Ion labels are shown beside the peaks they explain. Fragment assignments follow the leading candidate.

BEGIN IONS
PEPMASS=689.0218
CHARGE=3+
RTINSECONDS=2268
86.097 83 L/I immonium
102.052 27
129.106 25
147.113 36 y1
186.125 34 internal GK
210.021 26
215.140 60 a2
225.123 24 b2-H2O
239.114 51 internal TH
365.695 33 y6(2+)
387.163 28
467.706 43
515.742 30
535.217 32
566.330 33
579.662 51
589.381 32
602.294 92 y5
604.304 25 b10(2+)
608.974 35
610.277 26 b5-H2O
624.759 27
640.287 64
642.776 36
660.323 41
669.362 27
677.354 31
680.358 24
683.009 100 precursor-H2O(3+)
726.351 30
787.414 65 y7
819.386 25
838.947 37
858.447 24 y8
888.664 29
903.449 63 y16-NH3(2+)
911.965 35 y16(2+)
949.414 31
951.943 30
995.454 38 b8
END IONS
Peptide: ELEQQTHEVLAGKPPTC(+57.02)K
Match confidence: high
Also possible: none in contention
Mods: carbamidomethylation on C17 | Molecular formula: C88H145N25O30S | Monoisotopic mass: 2064.0310 Da | Share of listed intensity explained: 50% | Precursor neutral mass: 2064.044 Da | Order not shown by the fragments: E1-L2, E3-E8, V9-L10, P14-C17

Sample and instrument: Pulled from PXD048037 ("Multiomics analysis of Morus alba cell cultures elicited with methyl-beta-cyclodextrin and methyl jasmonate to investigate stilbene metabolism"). Species of origin: Morus alba. Morus alba cell suspension cultures were elicited with methyl-beta-cyclodextrin plus methyl jasmonate to study stilbene biosynthesis. Elicited and control cultures were sampled over a time course, and label-free proteomics was run at 24, 48 and 72 hours alongside RNA-seq used to reannotate the genome. Conditions of this sample: material: suspension culture cells; extract: total protein, phenol extraction, tryptic digest. Peptides were produced with trypsin as the protease. Instrument = 6550 iFunnel Q-TOF LC/MS; fragmentation = CID.